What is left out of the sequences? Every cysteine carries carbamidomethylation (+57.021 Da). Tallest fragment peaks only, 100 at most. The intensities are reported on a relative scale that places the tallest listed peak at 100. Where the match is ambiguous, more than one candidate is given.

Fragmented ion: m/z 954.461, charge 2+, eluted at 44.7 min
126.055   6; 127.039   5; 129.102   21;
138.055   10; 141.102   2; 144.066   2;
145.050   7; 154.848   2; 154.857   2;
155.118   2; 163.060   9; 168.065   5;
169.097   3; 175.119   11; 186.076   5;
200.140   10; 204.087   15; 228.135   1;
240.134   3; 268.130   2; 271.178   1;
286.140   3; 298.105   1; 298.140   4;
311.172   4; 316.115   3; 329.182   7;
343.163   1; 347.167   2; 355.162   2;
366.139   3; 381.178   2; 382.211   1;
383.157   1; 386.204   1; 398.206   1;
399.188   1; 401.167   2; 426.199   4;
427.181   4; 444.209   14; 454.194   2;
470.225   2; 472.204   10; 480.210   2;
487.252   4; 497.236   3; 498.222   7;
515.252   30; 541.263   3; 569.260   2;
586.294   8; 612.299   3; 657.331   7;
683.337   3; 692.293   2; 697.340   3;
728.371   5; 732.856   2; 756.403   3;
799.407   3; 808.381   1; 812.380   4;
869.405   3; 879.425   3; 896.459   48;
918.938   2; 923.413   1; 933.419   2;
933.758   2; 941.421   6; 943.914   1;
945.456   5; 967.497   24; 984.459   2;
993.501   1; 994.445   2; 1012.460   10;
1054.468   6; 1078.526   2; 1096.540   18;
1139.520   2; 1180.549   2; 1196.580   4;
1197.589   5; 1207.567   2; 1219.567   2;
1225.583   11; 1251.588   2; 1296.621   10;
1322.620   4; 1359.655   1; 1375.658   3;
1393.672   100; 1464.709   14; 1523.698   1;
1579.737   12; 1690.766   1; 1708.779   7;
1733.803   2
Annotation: 175.119 is y(1) +R, 347.167 is y(3) +GD, 586.294 is y(6) +APA, 657.331 is y(7) +A, 728.371 is y(8) +A, 799.407 is y(9) +A, 896.459 is y(10) +P, 967.497 is y(11) +A, 1096.540 is y(12) +E, 1225.583 is y(13) +E, 1296.621 is y(14) +A, 1464.709 is y(16) +AP, 732.856 is y(16)^2, 1579.737 is y(17) +D, 1708.779 is y(18) +E, 918.938 is y(19)^2 +K, 200.140 is b(2) +AK, 329.182 is b(3) +E, 444.209 is b(4) +D, 515.252 is b(5) +A, 612.299 is b(6) +P, 683.337 is b(7) +A, 812.380 is b(8) +E, 941.421 is b(9) +E, 1012.460 is b(10) +A, 1180.549 is b(12) +PA, 1251.588 is b(13) +A, 1322.620 is b(14) +A, 1393.672 is b(15) +A, 697.340 is b(15)^2, 1733.803 is b(19), 879.425 is y(10)-17, 1078.526 is y(12)-18, 1207.567 is y(13)-18, 1690.766 is y(18)-18, 311.172 is b(3)-18, 426.199 is b(4)-18, 427.181 is b(4)-17, 497.236 is b(5)-18, 498.222 is b(5)-17, 923.413 is b(9)-18, 994.445 is b(10)-18, 1375.658 is b(15)-18, 487.252 is a(5), 984.459 is a(10), 945.456 is parent-18^2, 141.102 is AP-28 internal, 169.097 is AP internal, 240.134 is APA internal, 298.105 is EDA-18 internal, 298.140 is PAE internal, 316.115 is EDA internal, 355.162 is DAPA internal, 382.211 is PAAAA internal, 401.167 is AEEA internal
Interpretation: AKEDAPAEEAPAAAAPAGDR
Match probability: 0.99
Formula: C79H126N24O31
Bonds covered: 17 of 19
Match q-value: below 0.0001
Source protein: Myosin regulatory light chain 2 (Q1HPS0)

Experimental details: The sample originates from Bombyx mori. The study characterises the N-glycome and N-glycoproteome of the silkworm Bombyx mori larvae and pupae, including virus-susceptible and virus-resistant strains, and finds glucuronylated and phosphorylcholine-modified glycans. The deposited run is a HILIC-enriched tryptic glycopeptide sample used to identify which proteins carry these glycans. Recorded for this sample: extract: HILIC glycopeptide enrichment, trypsin in-solution digest. The digest was prepared with trypsin. Mass spectrometer Q Exactive HF, fragmentation HCD.